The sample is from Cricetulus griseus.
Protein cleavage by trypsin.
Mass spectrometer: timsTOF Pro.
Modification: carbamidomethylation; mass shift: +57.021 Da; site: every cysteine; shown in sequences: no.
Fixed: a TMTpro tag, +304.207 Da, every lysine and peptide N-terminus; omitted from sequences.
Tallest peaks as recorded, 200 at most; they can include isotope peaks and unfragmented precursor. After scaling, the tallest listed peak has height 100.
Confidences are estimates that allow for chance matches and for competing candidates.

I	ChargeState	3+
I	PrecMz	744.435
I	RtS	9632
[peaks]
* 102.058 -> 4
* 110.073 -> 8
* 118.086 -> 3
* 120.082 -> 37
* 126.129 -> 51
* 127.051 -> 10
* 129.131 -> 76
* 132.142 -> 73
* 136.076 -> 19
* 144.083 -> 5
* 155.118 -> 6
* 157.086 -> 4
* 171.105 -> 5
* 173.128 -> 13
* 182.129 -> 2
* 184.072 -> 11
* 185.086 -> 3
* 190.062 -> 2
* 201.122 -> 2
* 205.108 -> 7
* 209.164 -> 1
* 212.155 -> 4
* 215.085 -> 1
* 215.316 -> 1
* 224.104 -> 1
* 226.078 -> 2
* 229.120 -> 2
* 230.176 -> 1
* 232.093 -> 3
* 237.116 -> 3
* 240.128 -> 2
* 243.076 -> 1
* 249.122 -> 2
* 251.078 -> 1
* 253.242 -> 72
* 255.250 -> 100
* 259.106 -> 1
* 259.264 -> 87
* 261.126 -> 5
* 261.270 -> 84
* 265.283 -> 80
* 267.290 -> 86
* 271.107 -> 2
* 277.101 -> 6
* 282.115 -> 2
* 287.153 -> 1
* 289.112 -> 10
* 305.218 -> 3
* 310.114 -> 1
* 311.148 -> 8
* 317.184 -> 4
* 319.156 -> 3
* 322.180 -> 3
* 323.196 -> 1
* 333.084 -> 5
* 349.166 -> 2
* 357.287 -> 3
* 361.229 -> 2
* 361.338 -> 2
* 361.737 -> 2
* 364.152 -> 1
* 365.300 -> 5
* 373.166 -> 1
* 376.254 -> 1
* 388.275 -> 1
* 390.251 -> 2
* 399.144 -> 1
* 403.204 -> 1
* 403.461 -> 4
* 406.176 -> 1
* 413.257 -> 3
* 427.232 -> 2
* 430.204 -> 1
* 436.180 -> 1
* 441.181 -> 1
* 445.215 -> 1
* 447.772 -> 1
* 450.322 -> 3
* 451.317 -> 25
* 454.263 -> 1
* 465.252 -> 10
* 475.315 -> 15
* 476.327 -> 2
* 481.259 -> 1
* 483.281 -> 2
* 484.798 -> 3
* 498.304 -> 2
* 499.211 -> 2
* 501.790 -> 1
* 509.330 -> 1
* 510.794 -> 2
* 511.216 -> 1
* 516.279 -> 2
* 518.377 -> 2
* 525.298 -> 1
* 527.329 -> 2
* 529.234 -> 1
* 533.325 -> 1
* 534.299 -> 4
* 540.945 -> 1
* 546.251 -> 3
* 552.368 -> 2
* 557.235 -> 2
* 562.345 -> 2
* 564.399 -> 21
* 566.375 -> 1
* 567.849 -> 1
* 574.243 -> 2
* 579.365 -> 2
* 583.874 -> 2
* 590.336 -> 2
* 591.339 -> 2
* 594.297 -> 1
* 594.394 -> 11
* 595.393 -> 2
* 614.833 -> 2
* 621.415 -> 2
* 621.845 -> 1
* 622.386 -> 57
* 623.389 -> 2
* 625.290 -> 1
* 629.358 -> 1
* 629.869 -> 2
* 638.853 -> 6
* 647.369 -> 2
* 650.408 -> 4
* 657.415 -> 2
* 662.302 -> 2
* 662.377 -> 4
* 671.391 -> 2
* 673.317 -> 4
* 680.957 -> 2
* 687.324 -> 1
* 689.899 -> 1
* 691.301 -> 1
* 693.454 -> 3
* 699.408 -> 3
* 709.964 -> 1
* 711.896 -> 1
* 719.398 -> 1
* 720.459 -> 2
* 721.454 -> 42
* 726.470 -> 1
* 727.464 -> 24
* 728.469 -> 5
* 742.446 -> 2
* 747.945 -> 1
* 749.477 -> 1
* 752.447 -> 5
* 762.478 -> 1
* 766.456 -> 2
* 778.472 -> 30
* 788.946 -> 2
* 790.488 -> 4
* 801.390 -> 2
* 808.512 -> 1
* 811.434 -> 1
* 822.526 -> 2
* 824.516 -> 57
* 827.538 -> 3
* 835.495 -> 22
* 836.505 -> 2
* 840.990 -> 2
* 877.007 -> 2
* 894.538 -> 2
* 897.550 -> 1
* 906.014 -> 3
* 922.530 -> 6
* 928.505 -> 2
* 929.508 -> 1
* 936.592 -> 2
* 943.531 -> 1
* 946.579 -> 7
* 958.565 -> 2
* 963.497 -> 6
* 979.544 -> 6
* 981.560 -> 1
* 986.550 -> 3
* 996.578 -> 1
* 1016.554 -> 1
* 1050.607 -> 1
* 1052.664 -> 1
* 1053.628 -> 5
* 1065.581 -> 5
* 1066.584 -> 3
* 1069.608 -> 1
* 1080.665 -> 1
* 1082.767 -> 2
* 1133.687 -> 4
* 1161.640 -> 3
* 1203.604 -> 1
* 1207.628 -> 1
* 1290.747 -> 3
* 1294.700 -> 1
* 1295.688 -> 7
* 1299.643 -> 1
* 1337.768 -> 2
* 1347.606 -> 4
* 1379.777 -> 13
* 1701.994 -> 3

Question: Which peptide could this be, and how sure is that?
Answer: GLFVGGSGSLDLPYLK
Estimated confidence: confident, 99%

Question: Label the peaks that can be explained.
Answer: 451.32 is y1, 564.40 is y2, 727.46 is y3, 824.52 is y4, 475.32 is b2, 622.39 is b3, 721.45 is b4, 778.47 is b5, 835.50 is b6, 922.53 is b7, 979.54 is b8, 1294.70 is b11, 1379.78 is y10-17, 689.90 is y10-18^2+, 1161.64 is b10-18, 594.39 is a3, 693.45 is a4, 894.54 is a7, 232.09 is internal-SGS, 289.11 is internal-GSGS, 120.08 is imm. F, 136.08 is imm. Y, 126.13 is tag reporter, 129.13 is tag reporter, 132.14 is tag reporter, 595.39 is a3 iso1, 623.39 is b3 iso1, 728.47 is y3 iso1, 836.51 is b6 iso1